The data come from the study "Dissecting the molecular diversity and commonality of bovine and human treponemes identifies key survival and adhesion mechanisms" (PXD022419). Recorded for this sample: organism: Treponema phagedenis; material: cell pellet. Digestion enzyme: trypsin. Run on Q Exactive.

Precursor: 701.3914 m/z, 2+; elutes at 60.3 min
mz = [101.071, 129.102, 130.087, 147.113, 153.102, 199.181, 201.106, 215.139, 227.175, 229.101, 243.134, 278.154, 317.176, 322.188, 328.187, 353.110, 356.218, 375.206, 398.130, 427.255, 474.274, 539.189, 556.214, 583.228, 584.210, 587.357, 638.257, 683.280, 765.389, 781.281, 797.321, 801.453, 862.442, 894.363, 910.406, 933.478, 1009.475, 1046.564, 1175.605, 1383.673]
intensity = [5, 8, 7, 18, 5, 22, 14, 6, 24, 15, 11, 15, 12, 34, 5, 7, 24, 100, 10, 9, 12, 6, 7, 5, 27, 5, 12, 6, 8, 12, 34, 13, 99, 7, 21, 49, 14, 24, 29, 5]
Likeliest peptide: ILEIAPSQIDFR (near certain, 99%)
Modified residues: none | Error: +1.3 ppm | Bonds covered: 6 of 11 | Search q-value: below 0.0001
What each peak is:
- y7, 862.442
- y8, 933.478
- y2, 322.188
- y10, 1175.605
- b2, 227.175
- b3, 356.218
- y9, 1046.564
- a2, 199.181
- int. LE, 243.134
- int. LEIA, 427.255
- y6, 765.389
- int. LE-CO, 215.139
- Imm-Q, 101.071
Likely interfering peptide: QGDNWVDIVPMK/2 at m/z 701.35, with y1 147.113, y2 278.154, y3 375.206, y4 474.274, y5 587.357, y7 801.453